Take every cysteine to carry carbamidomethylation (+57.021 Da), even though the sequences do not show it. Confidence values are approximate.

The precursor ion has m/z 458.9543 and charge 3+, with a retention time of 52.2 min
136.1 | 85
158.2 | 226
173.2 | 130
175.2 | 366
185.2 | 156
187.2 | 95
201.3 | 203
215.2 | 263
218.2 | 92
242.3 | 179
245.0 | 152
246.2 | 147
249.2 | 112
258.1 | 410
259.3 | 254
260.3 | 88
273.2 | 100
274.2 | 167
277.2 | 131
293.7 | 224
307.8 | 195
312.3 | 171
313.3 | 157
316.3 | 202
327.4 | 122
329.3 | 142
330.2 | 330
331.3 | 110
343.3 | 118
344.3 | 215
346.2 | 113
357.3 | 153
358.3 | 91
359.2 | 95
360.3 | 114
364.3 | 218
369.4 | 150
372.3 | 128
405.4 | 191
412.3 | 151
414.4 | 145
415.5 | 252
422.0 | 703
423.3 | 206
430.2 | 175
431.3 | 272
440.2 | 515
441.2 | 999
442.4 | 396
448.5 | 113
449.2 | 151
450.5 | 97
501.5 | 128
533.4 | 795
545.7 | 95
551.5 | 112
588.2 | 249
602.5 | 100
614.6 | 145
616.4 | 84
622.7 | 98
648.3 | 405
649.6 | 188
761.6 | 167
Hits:
#1 RFTQDLLKLLK (0.99)
Chemical formula: C64H111N17O16
Theoretical neutral mass: 1373.8395 Da
Mass error: +1.2 ppm
Matched intensity: 22%
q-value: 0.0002
Taxon: Mus musculus
Observed mass: 1373.841 Da
Stretches of unproven order: R1-T3, K8-K11
Interpreted peaks: 307.8 is y5++, 364.3 is y6++, 405.4 is b3+, 422.0 is y7++, 501.5 is y4+, 533.4 is b4+, 614.6 is y5+, 648.3 is b5+, 761.6 is b6+

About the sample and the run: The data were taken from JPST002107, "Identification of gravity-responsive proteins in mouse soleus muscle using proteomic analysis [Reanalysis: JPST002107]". Taxon: Mus musculus. Cleaved with trypsin. Spectra were recorded on LTQ Orbitrap Elite using CID fragmentation. The fragment scans are low resolution (about ±0.5 m/z).